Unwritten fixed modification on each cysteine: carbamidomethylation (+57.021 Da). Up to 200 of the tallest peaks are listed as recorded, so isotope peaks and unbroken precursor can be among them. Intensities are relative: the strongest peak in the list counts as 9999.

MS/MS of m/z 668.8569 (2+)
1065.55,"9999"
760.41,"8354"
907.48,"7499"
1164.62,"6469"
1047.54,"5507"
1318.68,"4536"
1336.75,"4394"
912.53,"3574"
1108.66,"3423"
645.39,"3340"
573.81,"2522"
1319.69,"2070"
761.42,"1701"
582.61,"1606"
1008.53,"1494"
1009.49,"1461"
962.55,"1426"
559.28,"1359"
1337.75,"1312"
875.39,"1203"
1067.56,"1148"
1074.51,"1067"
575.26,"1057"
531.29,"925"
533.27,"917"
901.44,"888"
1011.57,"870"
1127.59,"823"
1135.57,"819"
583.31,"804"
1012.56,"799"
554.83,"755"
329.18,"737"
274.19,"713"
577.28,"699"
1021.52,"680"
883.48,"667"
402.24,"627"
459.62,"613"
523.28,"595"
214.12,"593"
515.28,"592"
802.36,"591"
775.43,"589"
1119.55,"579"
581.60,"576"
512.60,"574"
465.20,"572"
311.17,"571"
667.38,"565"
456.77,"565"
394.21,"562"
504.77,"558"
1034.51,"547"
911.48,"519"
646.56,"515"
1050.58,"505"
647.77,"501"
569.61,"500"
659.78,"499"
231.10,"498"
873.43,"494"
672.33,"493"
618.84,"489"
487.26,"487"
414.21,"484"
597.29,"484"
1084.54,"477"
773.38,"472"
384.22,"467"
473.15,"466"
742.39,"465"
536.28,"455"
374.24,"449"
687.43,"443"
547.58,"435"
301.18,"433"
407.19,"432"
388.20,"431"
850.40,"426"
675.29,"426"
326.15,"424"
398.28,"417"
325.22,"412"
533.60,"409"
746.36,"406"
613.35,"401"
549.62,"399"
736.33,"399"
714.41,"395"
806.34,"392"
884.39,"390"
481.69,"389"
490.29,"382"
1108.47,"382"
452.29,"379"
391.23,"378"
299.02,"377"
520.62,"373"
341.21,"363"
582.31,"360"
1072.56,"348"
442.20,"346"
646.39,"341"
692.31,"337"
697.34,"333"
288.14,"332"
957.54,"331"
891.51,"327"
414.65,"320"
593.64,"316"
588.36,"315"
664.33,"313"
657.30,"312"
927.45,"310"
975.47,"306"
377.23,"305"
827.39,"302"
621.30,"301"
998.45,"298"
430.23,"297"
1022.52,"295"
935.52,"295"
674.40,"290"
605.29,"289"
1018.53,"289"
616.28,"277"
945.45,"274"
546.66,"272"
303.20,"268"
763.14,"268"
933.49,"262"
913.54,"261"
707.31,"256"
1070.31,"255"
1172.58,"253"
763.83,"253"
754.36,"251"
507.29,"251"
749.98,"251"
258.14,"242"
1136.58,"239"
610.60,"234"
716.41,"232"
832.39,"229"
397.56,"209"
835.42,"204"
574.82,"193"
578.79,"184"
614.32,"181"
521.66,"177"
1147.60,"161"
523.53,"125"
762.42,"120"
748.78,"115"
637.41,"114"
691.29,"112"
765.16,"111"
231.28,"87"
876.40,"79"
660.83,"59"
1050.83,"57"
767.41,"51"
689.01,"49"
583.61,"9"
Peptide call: TAVGTFN[+0.9840]GTLAGVK
Reliability: 99%
Other possibilities: none found
Chemical formula: C59H97N15O20; Share of listed intensity explained: 42%; Cleavages seen: 10 of 13
Fragment annotation: 303.20 = y3, 311.17 = b4-H2O, 329.18 = b4, 341.21 = internal-LAGV, 374.24 = y4, 430.23 = b5, 504.77 = y10++, 559.28 = b6-H2O, 573.81 = y12-H2O++, 588.36 = y6, 645.39 = y7, 646.39 = y7 13C, 675.29 = b7-NH3, 692.31 = b7, 742.39 = y8-H2O, 760.41 = y8, 761.42 = y8 13C, 762.42 = y8 13C2, 832.39 = b9-H2O, 850.40 = b9, 907.48 = y9, 945.45 = b10-H2O, 1008.53 = y10, 1034.51 = b11, 1047.54 = y11-H2O, 1065.55 = y11, 1074.51 = b12-NH3, 1147.60 = y12-NH3, 1164.62 = y12, 1172.58 = b13-H2O

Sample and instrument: Enzyme: trypsin. Tandem mass spectra were obtained on timsTOF Pro.